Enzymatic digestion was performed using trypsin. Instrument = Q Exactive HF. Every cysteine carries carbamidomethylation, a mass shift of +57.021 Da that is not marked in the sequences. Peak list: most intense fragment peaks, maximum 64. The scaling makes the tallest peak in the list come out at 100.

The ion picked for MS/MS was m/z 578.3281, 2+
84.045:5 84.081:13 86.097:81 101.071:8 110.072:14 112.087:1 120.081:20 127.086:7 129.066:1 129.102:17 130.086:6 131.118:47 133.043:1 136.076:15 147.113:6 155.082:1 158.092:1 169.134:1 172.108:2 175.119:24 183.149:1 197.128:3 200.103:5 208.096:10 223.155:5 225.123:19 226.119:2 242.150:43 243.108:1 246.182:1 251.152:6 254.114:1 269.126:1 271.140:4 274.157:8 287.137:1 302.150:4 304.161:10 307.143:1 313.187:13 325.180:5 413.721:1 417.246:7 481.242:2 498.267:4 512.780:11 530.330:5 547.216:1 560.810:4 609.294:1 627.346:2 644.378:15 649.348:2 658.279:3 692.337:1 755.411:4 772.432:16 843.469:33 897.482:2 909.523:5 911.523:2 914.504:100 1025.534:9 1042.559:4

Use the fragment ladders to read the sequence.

The precursor sits at m/z 578.3281 with charge 2+, so the neutral mass is 1154.642 Da.

From the C-terminus, the y series, with water plus one proton (19.018) as its origin:
y1 175.119: +156.101 = R
y2 304.161: +129.042 = E
y3 417.246: +113.085 = L/I
y4 530.330: +113.084 = L/I
y5 644.378: +114.048 = N
y6 772.432: +128.054 = Q
y7 843.469: +71.037 = A
y8 914.504: +71.035 = A
y9 1042.559: +128.055 = Q
Mass difference, last y ion to MH+: 113.09 = L/I

b series, read from the N-terminus, beginning at a proton (1.007):
b2 242.150: +241.143 = a mass that would fit L/I + Q
b3 313.187: +71.037 = A

Peptide: LQAAQNLIER | calculated mass: 1154.641 Da. The mass differences alone cannot distinguish L from I.

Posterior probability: 99%
Ion assignments:
immonium E-18 84.045
immonium L/I 86.097
immonium Q 101.071
immonium R-17 112.087
y_1-17 158.092
QA-28 internal 172.108
y_1 175.119
QA internal 200.103
b_2-17 225.123
b_2 242.150
QN internal 243.108
QAA internal 271.140
y_2-17 287.137
y_2 304.161
b_3 313.187
y_7-17^2 413.721
y_3 417.246
y_9-18^2 512.780
y_4 530.330
b_6-17 609.294
y_5-17 627.346
y_5 644.378
y_6-17 755.411
y_6 772.432
y_7 843.469
y_8-17 897.482
y_8 914.504
y_9-17 1025.534
y_9 1042.559